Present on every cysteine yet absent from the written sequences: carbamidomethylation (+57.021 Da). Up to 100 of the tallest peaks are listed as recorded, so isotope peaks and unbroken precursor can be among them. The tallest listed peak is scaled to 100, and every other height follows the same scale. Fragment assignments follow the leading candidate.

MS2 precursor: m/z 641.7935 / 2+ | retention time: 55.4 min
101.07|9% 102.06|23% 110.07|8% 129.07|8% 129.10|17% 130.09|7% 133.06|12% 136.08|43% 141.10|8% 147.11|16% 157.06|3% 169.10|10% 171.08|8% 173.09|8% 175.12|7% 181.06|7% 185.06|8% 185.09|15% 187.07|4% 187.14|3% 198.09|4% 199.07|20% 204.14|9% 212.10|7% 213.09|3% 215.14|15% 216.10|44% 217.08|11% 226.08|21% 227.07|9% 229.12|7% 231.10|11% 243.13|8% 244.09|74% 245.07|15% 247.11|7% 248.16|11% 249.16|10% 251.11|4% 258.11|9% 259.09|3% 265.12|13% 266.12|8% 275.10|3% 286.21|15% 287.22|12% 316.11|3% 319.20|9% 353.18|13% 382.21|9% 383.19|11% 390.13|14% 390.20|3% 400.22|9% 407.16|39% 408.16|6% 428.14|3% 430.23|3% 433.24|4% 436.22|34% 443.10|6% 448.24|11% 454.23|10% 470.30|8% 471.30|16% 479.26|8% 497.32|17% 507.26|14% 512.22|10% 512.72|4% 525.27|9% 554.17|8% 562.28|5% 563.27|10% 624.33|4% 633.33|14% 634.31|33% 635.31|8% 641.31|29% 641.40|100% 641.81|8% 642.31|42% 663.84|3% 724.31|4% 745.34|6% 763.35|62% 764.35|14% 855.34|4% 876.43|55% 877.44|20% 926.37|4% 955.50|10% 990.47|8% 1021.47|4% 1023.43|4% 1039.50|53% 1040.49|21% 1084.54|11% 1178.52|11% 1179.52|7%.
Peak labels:
immonium E 102.06
y1-H2O 129.10
y1-NH3 130.09
immonium Y 136.08
y1 147.11
internal AT 173.09
internal AD 187.07
internal LE-CO 215.14
a2 216.10
internal DE-CO 217.08
b2-H2O 226.08
b2-NH3 227.07
internal LE 243.13
b2 244.09
internal DE 245.07
y2 248.16
internal EAD 316.11
y3 319.20
b3-NH3 390.13
b3 407.16
b3 13C 408.16
y4-H2O 430.23
y4 448.24
y5 563.27
y6 634.31
y6 13C 635.31
y7-H2O 745.34
y7 763.35
y7 13C 764.35
y8 876.43
y8 13C 877.44
y9 1039.50
Interpretation: NEYLEADEATK (confident)
Molecular formula: C54H83N13O23
Calculated monoisotopic mass: 1281.5725 Da
Intensity explained: 48%
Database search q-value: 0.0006
Neutral mass: 1281.572 Da
Order taken from the database: N1-E2

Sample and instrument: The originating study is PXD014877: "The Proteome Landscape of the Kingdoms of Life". Sample details: organism: Gallus gallus; fraction: high-pH fraction 7. Protease used: trypsin. Measured on Q Exactive (HCD).